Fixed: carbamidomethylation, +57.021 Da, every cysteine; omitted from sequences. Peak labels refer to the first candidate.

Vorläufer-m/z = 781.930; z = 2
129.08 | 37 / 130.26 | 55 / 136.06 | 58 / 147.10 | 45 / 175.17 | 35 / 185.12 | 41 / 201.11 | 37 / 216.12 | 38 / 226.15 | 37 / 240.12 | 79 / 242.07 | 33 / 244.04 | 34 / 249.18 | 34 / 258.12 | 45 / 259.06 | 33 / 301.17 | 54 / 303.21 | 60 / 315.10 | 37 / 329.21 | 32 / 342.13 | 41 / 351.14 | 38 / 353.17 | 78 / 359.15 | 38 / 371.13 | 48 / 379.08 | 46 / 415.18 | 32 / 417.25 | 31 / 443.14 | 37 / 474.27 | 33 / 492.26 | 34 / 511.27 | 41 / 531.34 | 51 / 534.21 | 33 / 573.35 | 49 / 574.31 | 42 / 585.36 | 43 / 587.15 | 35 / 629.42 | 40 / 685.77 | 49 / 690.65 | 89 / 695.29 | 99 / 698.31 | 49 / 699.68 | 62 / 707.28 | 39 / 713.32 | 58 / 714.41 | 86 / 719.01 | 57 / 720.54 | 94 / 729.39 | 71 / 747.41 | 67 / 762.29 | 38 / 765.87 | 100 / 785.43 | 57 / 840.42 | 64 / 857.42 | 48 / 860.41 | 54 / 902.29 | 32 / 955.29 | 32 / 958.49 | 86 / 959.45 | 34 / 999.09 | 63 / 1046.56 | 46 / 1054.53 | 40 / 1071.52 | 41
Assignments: y1 +K = 147.10; y3 +GV = 303.21; y7 = 729.39; y8 +Q = 857.42; y9 +T = 958.49; y10 +L = 1071.52; b2 +LS = 201.11; b3 +G = 258.12; b4 +A = 329.21; b5 +Y = 492.26; y1-H2O = 129.08; b3-H2O = 240.12; Imm-Y = 136.06; y9 M+1 = 959.45
Matches: {"LSGAYLTQANLQGVK": "near certain"}
Calculated mass: 1561.8464 Da
Share of listed intensity explained: 22%
Bond coverage: 9 of 14
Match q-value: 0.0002
Taxon: Trichodesmium erythraeum
Measured neutral mass: 1561.845 Da
Order not fixed by the main ion series: L1-S2, A9-Q12, G13-V14

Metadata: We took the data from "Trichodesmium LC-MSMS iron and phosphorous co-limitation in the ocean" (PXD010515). Sample from Trichodesmium erythraeum IMS101. The sample: strain: IMS101. Protein cleavage by trypsin. MS used: Orbitrap Fusion. Fragment m/z values are accurate only to about 0.5.